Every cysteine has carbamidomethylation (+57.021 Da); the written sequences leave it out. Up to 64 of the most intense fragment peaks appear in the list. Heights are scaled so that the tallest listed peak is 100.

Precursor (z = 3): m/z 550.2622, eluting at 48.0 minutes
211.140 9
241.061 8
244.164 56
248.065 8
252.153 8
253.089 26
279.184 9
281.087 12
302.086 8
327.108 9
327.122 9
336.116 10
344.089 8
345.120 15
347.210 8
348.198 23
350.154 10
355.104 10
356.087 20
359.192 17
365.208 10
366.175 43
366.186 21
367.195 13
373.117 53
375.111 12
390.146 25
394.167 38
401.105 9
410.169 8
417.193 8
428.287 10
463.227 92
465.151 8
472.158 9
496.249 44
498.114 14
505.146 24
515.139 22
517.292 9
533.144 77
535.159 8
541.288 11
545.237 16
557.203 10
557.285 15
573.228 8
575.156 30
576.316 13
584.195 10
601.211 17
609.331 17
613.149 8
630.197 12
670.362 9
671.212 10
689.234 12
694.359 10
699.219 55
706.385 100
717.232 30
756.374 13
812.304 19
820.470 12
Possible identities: {"CPDCPSLLPLHDPK": "high, 99%"}
PTMs: only the fixed ones | Formula: C71H113N19O22S2 | Monoisotopic mass: 1647.7749 Da | Share of listed intensity explained: 55% | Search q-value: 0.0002 | Measured neutral mass: 1647.765 Da
Fragment assignments: 706.385 [y6], 463.227 [internal PLHD], 533.144 [b4], 244.164 [y2], 699.219 [b6-H2O], 373.117 [b3], 496.249 [y4], 366.175 [internal LHD], 717.232 [b6], 348.198 [internal PLH], 515.139 [b4-H2O], 812.304 [b7-H2O], 609.331 [y5], 359.192 [y3], 345.120 [a3], 630.197 [b5], 689.234 [a6], 355.104 [b3-H2O], 557.203 [internal PDCPS]

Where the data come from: Digestion enzyme: trypsin. Run on timsTOF Pro.